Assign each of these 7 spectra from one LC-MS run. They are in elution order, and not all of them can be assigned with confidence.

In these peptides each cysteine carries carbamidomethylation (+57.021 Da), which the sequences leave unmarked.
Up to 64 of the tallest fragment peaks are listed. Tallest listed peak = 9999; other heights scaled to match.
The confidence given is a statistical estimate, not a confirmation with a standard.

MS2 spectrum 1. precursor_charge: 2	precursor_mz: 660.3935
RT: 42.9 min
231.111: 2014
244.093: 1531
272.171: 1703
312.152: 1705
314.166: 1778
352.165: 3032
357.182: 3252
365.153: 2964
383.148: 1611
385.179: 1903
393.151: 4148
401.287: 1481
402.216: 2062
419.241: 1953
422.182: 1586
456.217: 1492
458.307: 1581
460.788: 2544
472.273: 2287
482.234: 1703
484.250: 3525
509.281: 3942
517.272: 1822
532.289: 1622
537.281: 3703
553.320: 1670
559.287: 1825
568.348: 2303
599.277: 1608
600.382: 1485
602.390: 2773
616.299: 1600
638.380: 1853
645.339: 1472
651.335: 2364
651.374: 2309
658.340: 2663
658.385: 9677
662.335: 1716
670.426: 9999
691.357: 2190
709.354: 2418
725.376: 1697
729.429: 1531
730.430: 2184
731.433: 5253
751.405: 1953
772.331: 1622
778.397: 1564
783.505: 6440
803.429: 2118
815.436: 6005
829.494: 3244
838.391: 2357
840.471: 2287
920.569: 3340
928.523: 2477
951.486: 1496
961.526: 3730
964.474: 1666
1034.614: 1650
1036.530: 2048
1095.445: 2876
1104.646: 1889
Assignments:
y3 401.287
y8(2+) 460.788
a5 509.281
b5 537.281
y6 670.426
b7 751.405
y7 783.505
y8 920.569
y9 1034.614
First choice: TLANHITAPILR
Posterior probability: 99%
Competing matches: none in contention
Molecular formula: C59H102N18O16

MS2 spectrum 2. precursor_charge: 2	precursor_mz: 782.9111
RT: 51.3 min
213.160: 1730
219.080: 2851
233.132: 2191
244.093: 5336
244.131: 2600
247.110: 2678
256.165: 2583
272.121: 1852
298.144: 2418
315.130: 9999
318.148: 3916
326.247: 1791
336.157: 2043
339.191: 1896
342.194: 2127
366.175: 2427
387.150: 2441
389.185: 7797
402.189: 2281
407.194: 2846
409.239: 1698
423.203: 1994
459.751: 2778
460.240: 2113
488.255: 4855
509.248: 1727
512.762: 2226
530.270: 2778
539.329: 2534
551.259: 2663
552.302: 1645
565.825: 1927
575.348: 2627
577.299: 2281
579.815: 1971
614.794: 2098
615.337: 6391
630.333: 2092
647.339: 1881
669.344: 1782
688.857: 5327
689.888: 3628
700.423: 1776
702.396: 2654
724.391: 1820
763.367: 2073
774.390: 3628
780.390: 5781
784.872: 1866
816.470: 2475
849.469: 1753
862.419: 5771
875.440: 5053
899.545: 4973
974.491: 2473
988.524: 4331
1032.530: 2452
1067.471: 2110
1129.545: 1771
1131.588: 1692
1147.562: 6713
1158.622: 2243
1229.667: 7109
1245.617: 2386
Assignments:
y3-H2O 318.148
y3 336.157
int(DIH) 366.175
y4-H2O 389.185
y4 407.194
b4 423.203
b5 551.259
y6 577.299
b12(2+) 579.815
b13(2+) 615.337
b14(2+) 688.857
prec-NH3(2+) 774.390
b9 875.440
b10 988.524
b12 1158.622
b13 1229.667
First choice: GDIHQGPAVLGLAM(ox)VA
Posterior probability: 45%
Competing matches: GDIHQGPAVIGLAM(ox)VA [45%]
The I/L forms fit the peaks equally well.

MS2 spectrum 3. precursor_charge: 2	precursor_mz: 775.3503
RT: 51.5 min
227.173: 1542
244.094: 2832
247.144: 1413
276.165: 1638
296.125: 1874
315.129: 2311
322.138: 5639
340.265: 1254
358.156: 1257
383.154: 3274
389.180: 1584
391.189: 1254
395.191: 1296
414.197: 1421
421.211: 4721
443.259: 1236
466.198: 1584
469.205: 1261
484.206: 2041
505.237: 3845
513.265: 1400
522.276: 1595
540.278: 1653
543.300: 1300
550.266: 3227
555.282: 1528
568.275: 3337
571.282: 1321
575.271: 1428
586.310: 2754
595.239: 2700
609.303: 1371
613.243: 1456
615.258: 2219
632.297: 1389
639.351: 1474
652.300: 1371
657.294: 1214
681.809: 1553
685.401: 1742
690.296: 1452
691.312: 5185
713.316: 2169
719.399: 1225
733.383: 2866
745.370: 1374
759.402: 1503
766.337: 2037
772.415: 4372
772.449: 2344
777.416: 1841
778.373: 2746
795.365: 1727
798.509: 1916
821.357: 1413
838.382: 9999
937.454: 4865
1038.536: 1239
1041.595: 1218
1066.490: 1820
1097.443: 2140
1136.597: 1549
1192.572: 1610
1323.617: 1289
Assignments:
y2 276.165
b4 383.154
y3 391.189
b5 484.206
y4 505.237
y9-H2O(2+) 575.271
b6-H2O 595.239
b6 613.243
y5 691.312
prec-H2O(2+) 766.337
y6-NH3 821.357
y6 838.382
y7 937.454
y8 1066.490
First choice: (+26)-SGPDTEVFWNDTR
Posterior probability: 90%
Competing matches: none in contention

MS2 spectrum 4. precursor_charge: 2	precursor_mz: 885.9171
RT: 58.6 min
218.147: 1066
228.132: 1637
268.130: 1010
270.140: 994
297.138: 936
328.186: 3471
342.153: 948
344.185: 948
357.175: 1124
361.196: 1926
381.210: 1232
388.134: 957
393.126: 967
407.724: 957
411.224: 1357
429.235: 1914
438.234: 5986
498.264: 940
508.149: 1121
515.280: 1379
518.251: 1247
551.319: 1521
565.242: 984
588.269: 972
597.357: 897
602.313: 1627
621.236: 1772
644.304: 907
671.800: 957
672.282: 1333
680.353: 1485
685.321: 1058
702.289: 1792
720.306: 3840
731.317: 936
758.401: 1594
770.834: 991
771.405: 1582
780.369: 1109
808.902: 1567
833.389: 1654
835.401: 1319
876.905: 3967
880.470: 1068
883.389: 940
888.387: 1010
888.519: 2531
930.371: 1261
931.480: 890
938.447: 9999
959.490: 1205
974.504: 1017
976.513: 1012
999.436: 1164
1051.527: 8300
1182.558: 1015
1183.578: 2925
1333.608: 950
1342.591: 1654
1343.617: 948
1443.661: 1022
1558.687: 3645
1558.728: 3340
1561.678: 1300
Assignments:
y2 218.147
b3 328.186
y3 381.210
int(EEE) 388.134
int(TCM) 393.126
b4-H2O 411.224
b4 429.235
y4 438.234
int(DTCM) 508.149
y5 551.319
y11(2+) 671.800
y6 680.353
b6-H2O 702.289
b6 720.306
y13-H2O(2+) 770.834
b7 833.389
prec-H2O(2+) 876.905
y8 938.447
y9 1051.527
y10 1182.558
b11 1333.608
y11 1342.591
y12 1443.661
y13 1558.687
First choice: VLDTCMIEEELGYAK
Posterior probability: 99%
Competing matches: none in contention
Molecular formula: C76H123N17O27S2

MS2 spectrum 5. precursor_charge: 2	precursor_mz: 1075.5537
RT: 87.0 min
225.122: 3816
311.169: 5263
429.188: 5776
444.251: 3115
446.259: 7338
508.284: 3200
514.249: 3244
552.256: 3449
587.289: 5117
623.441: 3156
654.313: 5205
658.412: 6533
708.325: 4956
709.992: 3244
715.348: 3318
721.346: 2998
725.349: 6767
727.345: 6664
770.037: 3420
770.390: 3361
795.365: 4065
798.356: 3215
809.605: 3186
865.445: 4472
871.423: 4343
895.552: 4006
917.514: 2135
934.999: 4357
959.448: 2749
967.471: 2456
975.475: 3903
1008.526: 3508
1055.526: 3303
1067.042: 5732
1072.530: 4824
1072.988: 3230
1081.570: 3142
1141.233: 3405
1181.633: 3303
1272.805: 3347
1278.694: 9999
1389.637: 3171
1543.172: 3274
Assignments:
b3 311.169
y4 446.259
b6 654.313
y6 658.412
b7-NH3 708.325
b7 725.349
b9 959.448
prec-NH3(2+) 1067.042
b10 1072.530
y11 1278.694
First choice: (+26)-LGNLDDAFSLYEQVIAVEK
Posterior probability: 40%
Competing matches: none in contention

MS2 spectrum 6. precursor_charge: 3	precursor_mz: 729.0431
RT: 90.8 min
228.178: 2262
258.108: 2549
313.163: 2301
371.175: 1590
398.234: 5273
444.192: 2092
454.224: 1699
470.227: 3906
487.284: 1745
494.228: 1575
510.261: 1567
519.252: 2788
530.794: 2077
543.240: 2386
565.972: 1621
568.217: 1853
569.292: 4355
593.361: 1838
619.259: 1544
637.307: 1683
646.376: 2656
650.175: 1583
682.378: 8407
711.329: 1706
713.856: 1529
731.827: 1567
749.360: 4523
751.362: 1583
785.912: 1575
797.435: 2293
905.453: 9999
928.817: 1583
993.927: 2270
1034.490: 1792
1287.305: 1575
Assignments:
int(DAA) 258.108
b5 470.227
y4 519.252
b6 569.292
b7 682.378
y6 749.360
y8 905.453
y9 1034.490
First choice: (ac)-LADGAVLIVDAAEGVMVNTER
Posterior probability: 40%
Competing matches: none in contention

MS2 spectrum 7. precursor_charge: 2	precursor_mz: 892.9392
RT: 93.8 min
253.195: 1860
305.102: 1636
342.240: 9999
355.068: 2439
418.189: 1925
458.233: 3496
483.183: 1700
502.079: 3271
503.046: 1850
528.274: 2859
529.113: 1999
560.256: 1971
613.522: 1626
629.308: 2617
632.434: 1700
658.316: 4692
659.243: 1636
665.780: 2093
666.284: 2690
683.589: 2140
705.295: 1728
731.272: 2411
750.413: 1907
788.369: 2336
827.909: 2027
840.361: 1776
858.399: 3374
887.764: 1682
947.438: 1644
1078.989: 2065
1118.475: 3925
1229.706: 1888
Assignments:
y3 342.240
b5 458.233
b7 658.316
b9 858.399
b11 1118.475
First choice: (+26)-VGGFAAEEAMEDPIPIL
Posterior probability: 35%
Competing matches: none in contention

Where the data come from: Sample organism: Arabidopsis thaliana. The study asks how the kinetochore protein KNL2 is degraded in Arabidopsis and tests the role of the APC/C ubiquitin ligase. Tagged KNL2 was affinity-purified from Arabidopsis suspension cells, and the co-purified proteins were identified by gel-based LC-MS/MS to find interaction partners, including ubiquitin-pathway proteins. Sample conditions: extract: IgG bead affinity purification, in-gel tryptic digest. Peptides were produced with trypsin as the protease. Data acquired on maXis.